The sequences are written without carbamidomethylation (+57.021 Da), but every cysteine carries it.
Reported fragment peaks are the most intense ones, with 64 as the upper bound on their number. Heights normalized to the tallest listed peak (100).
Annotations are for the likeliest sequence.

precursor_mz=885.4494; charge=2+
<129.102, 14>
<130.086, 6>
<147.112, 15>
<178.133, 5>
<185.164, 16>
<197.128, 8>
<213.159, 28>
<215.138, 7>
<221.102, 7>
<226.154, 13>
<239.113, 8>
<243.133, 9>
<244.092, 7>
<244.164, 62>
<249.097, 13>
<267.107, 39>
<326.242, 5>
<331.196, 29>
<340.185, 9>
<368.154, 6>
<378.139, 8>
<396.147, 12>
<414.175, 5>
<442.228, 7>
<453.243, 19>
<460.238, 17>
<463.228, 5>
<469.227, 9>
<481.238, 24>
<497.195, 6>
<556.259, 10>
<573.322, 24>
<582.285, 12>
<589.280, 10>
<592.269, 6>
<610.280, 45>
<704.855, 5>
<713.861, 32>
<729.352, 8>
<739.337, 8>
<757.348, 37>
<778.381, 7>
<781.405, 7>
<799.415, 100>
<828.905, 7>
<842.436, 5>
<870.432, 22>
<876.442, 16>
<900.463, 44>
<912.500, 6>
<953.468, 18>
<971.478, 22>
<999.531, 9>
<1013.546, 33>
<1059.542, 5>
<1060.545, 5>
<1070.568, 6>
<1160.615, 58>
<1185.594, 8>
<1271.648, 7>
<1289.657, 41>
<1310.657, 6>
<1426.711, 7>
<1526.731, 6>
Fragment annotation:
- 147.11: y1 +K
- 244.16: y2 +P
- 331.20: y3 +S
- 460.24: y4 +E
- 589.28: y5 +E
- 799.42: y7 +PL
- 900.46: y8 +T
- 1013.55: y9 +L
- 1160.62: y10 +F
- 1289.66: y11 +E
- 1426.71: y12 +H
- 713.86: y12(2+)
- 778.38: y13(2+) +E
- 828.91: y14(2+) +T
- 215.14: b2 +LT
- 481.24: b4 +EH
- 610.28: b5 +E
- 757.35: b6 +F
- 870.43: b7 +L
- 971.48: b8 +T
- 1310.66: b11 +PLE
- 1526.73: b13 +ES
- 129.10: y1-H2O
- 130.09: y1-NH3
- 226.15: y2-H2O
- 442.23: y4-H2O
- 781.41: y7-H2O
- 1271.65: y11-H2O
- 704.86: y12-H2O(2+)
- 197.13: b2-H2O
- 463.23: b4-H2O
- 592.27: b5-H2O
- 739.34: b6-H2O
- 953.47: b8-H2O
- 453.24: a4
- 582.29: a5
- 729.35: a6
- 842.44: a7
- 876.44: precursor-H2O(2+)
- 239.11: int(EH-CO)
- 243.13: int(LE)
- 249.10: int(EH-H2O)
- 267.11: int(EH)
- 340.19: int(PLE)
- 368.15: int(TEH)
- 378.14: int(EHE-H2O)
- 396.15: int(EHE)
- 414.18: int(HEF)
- 469.23: int(PLEE)
- 497.20: int(TEHE)
- 556.26: int(PLEES)
ID: LTEHEFLTPLEESPK
Estimated probability: 0.99
Lower-ranked matches: none found
Calculated monoisotopic mass: 1768.8883 Da
Error: -2.3 ppm
Cleavages seen: 13 of 14
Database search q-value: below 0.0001
Protein match: Rho GDP-dissociation inhibitor 1 (ARHGDIA, A0A671YPH1)
Position in protein: 153-167

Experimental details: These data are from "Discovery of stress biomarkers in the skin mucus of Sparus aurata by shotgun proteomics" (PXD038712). Source organism: Sparus aurata. Recorded for this sample: material: skin mucus; treatment: hypoxia. The proteins underwent trypsin digestion. MS instrument: Q Exactive.